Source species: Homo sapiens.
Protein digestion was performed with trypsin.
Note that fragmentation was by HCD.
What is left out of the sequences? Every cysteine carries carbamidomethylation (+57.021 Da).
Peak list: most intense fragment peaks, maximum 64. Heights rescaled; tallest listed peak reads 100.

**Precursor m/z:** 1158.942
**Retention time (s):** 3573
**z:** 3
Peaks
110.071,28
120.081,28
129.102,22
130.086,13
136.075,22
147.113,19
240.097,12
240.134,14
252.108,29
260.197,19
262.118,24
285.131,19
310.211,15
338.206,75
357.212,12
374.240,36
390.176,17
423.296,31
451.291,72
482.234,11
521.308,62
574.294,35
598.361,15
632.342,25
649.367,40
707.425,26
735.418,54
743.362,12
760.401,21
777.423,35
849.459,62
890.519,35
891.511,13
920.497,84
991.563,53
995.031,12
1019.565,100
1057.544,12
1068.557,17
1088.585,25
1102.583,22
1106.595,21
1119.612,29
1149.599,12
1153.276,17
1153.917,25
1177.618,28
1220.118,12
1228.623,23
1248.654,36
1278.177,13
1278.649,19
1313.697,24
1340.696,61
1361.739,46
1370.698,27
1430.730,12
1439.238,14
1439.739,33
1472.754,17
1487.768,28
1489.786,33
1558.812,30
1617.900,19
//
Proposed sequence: [-17.0265]-QLLLFHNAVSAYFAGNQKQLEQTLQQFNIK (confidence 99%)
Modified residues: cyclisation to pyroglutamate on the N-terminus
Explained intensity: 88%
Backbone bonds with an ion: 25 of 29
Protein: Arfaptin-2 (ARFIP2, P53365)
Organism: Homo sapiens
Observed mass: 3473.804 Da
Order not shown by the fragments: Q1-L3, G15-Q17
What each peak is: imm. H at 110.071; imm. F at 120.081; y1-18 at 129.102; y1-17 at 130.086; imm. Y at 136.075; y1 at 147.113; internal-HN at 252.108; y2 at 260.197; internal-FN at 262.118; a3 at 310.211; b3 at 338.206; y3-17 at 357.212; y3 at 374.240; internal-QFN at 390.176; a4 at 423.296; b4 at 451.291; y4 at 521.308; b5 at 598.361; y5-17 at 632.342; y5 at 649.367; a6 at 707.425; b6 at 735.418; y6-17 at 760.401; y6 at 777.423; b7 at 849.459; y7 at 890.519; b8 at 920.497; y8 at 991.563; b9 at 1019.565; b19(2+) at 1057.544; b10-18 at 1088.585; y9-17 at 1102.583; b10 at 1106.595; y9 at 1119.612; y19(2+) at 1149.599; prec-17(3+) at 1153.276; y21-17(2+) at 1220.118; y21(2+) at 1228.623; y10 at 1248.654; y22(2+) at 1278.177; y23(2+) at 1313.697; b12 at 1340.696; y11 at 1361.739; y24(2+) at 1370.698; y25-17(2+) at 1430.730; y25(2+) at 1439.238; y25(2+) M+1 at 1439.739; y12-17 at 1472.754; b13 at 1487.768; y12 at 1489.786; b14 at 1558.812; y13 at 1617.900